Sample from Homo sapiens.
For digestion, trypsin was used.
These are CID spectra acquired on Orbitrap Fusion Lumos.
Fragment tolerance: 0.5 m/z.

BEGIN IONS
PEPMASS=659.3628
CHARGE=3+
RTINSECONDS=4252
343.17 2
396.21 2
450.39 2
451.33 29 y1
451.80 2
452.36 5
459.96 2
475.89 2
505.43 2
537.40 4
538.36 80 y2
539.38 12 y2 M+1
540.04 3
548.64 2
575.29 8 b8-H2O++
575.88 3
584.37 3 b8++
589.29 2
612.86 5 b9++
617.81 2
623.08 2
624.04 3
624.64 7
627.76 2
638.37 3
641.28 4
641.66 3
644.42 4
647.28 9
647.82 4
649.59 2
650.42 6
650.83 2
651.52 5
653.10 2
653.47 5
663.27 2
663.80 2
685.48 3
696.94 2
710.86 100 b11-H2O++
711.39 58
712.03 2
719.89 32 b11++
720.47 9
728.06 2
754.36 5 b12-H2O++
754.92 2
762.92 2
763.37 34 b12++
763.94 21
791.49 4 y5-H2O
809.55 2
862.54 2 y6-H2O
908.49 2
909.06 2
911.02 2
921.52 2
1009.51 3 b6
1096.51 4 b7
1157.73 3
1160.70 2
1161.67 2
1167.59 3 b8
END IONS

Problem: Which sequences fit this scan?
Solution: (tmtpro)-SLTGC(cam)WSAGTISK(tmtpro) - 0.99